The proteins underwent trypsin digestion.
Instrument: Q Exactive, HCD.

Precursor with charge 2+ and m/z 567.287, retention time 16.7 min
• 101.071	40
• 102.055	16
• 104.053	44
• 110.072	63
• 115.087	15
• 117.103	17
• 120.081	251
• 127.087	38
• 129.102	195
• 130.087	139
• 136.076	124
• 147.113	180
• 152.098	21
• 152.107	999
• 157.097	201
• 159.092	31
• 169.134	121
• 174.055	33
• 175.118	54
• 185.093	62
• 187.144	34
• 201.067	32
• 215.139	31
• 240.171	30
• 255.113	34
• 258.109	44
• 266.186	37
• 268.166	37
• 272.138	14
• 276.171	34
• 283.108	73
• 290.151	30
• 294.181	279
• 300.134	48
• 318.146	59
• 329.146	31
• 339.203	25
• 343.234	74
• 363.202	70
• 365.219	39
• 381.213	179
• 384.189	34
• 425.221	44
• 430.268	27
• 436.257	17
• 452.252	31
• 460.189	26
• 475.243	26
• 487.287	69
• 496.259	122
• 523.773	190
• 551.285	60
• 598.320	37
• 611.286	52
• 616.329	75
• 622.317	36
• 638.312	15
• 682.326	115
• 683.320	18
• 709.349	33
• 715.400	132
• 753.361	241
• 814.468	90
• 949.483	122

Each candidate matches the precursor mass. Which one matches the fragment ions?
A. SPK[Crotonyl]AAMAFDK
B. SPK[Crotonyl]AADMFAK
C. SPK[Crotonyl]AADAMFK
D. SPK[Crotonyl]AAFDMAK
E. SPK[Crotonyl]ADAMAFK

C: SPK[Crotonyl]AADAMFK.

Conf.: almost certain, 99%
Fragment annotation:
* 294.18 = y_2
* 120.08 = F immonium
* 753.36 = y_7
* 157.10 = a_2
* 129.10 = y_1-H2O
* 523.77 = y_9++
* 147.11 = y_1
* 381.21 = b_3
* 130.09 = y_1-NH3
* 949.48 = y_8
* 496.26 = y_4
* 682.33 = y_6
* 363.20 = b_3-H2O
* 185.09 = b_2
* 551.29 = internal PK[Crotonyl]AAD
* 611.29 = y_5
* 425.22 = y_3
* 104.05 = M immonium
* 258.11 = internal AAD
* 365.22 = internal PK[Crotonyl]A
* 268.17 = internal K[Crotonyl]A
* 622.32 = internal PK[Crotonyl]AADA
* 276.17 = y_2-H2O
* 709.35 = b_7
* 452.25 = b_4
* 329.15 = internal AADA
* 240.17 = internal K[Crotonyl]A-CO
* 475.24 = y_8++
* 339.20 = internal K[Crotonyl]AA
* 436.26 = internal PK[Crotonyl]AA
* 638.31 = b_6